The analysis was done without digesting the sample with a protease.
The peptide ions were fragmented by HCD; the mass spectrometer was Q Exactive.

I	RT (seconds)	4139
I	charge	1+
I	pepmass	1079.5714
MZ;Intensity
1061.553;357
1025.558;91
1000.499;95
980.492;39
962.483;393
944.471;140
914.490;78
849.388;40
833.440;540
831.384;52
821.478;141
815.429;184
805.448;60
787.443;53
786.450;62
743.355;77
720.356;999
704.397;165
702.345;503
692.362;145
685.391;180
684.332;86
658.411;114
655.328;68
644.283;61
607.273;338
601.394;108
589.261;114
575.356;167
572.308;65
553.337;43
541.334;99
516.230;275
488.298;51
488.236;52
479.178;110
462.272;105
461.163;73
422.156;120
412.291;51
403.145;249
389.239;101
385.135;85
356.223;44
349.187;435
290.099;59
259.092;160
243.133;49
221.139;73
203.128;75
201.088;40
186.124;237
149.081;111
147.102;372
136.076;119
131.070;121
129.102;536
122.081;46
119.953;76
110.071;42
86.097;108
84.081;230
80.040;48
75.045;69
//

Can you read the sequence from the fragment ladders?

The precursor has m/z 1079.5714 and charge 1+, which gives a neutral mass of 1078.564 Da.

y ladder as read from the C-terminus, with water plus a proton (19.018) as the base:
y? 601.394: +582.376 = a gap of unknown composition
y? 658.411: +57.017 = G
y? 821.478: +163.067 = Y
Last y -> MH+ (whole peptide): 258.09 = maybe E + E

For the b series, read from the N-terminus and start from a proton (1.007):
b2 259.092: +258.085 = maybe E + E
b3 422.156: +163.064 = Y
b4 479.178: +57.022 = G
b5 607.273: +128.095 = K
b6 720.356: +113.083 = L/I
b7 833.440: +113.084 = L/I
b8 962.483: +129.043 = E
MH+ less water exceeds the last b ion by 99.08, corresponding to V

These singly charged ions give only part of the sequence: [gap 258.085]YGKLLEV. Read L as L or I.

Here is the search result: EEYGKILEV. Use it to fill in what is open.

258.085 Da is EE, whose residues add up to 258.085.
Peptide mass: 1078.555 Da (calculated).

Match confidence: 0.90
What each peak is:
m/z 84.081: Imm-K-NH3
m/z 86.097: Imm-L/I
m/z 136.076: Imm-Y
m/z 186.124: int(GK)
m/z 243.133: int(LE)
m/z 259.092: b2
m/z 349.187: int(YGK)
m/z 412.291: int(GKIL)
m/z 422.156: b3
m/z 461.163: b4-H2O
m/z 462.272: int(YGKI)
m/z 479.178: b4
m/z 589.261: b5-H2O
m/z 601.394: y5
m/z 607.273: b5
m/z 658.411: y6
m/z 692.362: a6
m/z 702.345: b6-H2O
m/z 720.356: b6
m/z 805.448: a7
m/z 815.429: b7-H2O
m/z 821.478: y7
m/z 833.440: b7
m/z 944.471: b8-H2O
m/z 962.483: b8
m/z 1061.553: prec-H2O